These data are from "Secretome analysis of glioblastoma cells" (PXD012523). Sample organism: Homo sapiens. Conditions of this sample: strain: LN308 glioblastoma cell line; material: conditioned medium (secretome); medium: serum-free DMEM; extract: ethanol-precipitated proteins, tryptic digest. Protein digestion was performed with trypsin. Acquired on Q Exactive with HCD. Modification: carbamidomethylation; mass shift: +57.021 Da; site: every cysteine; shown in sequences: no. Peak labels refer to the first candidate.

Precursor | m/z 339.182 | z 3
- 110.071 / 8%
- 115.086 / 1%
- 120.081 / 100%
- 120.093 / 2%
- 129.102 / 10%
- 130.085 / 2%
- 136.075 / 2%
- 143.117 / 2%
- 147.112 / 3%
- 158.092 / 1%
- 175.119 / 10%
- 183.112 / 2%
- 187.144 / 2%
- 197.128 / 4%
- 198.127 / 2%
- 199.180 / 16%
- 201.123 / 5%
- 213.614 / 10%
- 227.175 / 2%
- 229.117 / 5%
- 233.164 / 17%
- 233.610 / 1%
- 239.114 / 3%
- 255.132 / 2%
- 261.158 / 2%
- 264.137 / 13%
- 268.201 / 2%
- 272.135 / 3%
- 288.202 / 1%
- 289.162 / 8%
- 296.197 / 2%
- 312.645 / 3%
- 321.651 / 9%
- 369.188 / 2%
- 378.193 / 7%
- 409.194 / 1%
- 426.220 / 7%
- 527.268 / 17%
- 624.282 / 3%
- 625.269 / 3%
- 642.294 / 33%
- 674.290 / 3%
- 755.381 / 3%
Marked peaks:
y1 +R 175.119
y2 +N 289.162
y3 +H 426.220
y3 2+ 213.614
y4 +T 527.268
y4 2+ 264.137
y5 +D 642.294
y5 2+ 321.651
y6 +I 755.381
y6 2+ 378.193
b2 +FL 261.158
y1-NH3 158.092
y2-NH3 272.135
y3-NH3 409.194
y4-H2O 2+ 255.132
y5-H2O 624.282
y5-NH3 625.269
y5-H2O 2+ 312.645
y6-H2O 2+ 369.188
a2 233.164
int. LI-CO 199.180
int. ID-CO 201.123
int. LI 227.175
int. ID 229.117
int. TH 239.114
immonium H 110.071
immonium F 120.081
First choice: FLIDTHNR
P(correct): 99%
Modified residues: none; Elemental formula: C45H70N14O13; Monoisotopic mass: 1014.5247 Da; Explained intensity: 88%; Bonds covered: 6 of 7; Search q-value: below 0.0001; Protein match: CD109 antigen (CD109, Q6YHK3); Location: 1220-1227; Organism: Homo sapiens; Order taken from the database: F1-L2